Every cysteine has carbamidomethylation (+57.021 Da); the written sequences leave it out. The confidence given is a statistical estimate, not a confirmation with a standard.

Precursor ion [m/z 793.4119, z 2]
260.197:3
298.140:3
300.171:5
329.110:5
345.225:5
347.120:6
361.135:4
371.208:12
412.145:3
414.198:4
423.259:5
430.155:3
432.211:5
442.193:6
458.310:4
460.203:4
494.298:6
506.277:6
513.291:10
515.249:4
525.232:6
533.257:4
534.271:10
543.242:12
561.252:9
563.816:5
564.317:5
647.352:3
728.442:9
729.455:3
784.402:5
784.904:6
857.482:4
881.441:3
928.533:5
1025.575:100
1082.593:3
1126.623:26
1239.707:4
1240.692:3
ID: GSDSLTPAEGNVILGR (confident, 99%)
Modified residues: none; Calculated monoisotopic mass: 1584.8107 Da; Precursor error: -0.9 ppm; Matched intensity: 72%; Backbone bonds with an ion: 7 of 15; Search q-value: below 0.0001; Protein match: Polyketide synthase type I (MXAN_4526, Q1D3S9); Residues: 1965-1980; Species: Myxococcus xanthus; Measured neutral mass: 1584.809 Da; Residues the ladder does not order: G1-S4, P7-A8, G10-V12, L14-R16
Ions assigned: 345.225 [y3 +LGR], 458.310 [y4 +I], 728.442 [y7 +GNV], 857.482 [y8 +E], 1025.575 [y10 +PA], 513.291 [y10^2], 1126.623 [y11 +T], 563.816 [y11^2], 1239.707 [y12 +L], 347.120 [b4], 460.203 [b5 +L], 561.252 [b6 +T], 329.110 [b4-H2O], 442.193 [b5-H2O], 543.242 [b6-H2O], 432.211 [a5], 533.257 [a6], 784.402 [precursor-H2O^2], 784.904 [precursor-NH3^2], 298.140 [internal PAE], 564.317 [y11^2 isotope]

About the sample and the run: Origin (species): Myxococcus xanthus DK 1622. Conditions of this sample: strain: DK1622 background; material: cells. Digestion: trypsin. Data were collected with HCD fragmentation on Orbitrap Exploris 480.